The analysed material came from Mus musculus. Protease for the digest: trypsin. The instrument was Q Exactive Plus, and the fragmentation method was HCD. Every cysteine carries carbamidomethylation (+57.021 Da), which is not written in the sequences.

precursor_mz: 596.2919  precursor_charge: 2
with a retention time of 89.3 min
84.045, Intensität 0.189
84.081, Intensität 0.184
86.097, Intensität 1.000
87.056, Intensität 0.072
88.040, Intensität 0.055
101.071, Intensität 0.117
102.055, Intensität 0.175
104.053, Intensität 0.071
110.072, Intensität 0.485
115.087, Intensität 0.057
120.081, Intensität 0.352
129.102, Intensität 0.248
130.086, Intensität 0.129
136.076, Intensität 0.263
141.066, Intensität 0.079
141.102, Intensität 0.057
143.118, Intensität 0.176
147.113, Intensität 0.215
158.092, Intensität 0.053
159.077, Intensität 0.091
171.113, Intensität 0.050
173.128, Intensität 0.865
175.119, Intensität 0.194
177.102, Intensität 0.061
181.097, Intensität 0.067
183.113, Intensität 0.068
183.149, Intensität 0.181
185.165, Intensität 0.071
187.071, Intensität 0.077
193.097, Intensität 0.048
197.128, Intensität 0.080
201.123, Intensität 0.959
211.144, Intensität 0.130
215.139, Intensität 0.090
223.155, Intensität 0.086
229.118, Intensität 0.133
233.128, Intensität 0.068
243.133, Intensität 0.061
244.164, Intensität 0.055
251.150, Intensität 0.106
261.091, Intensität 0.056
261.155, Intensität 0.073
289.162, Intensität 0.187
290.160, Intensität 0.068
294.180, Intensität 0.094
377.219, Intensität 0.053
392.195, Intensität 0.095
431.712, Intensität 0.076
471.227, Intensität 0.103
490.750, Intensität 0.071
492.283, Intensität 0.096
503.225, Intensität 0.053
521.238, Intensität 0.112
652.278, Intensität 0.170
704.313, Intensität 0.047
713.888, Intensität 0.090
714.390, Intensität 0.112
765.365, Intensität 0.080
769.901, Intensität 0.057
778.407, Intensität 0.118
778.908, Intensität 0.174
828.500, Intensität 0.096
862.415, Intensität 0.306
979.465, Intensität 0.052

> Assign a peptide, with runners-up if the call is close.
SLEPLMEMNK
P(correct): 0.99

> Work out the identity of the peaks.
84.045 = Imm-E-H2O | 84.081 = Imm-K-NH3 | 86.097 = Imm-L/I | 87.056 = Imm-N | 102.055 = Imm-E | 104.053 = Imm-M | 129.102 = y1-H2O | 130.086 = y1-NH3 | 147.113 = y1 | 173.128 = a2 | 183.113 = b2-H2O | 183.149 = PL-CO internal | 201.123 = b2 | 211.144 = PL internal | 215.139 = LE-CO internal | 243.133 = LE internal | 261.091 = ME internal | 261.155 = y2 | 392.195 = y3 | 431.712 = y7²⁺ | 471.227 = EPLM internal | 503.225 = y4-H2O | 521.238 = y4 | 652.278 = y5 | 765.365 = y6 | 862.415 = y7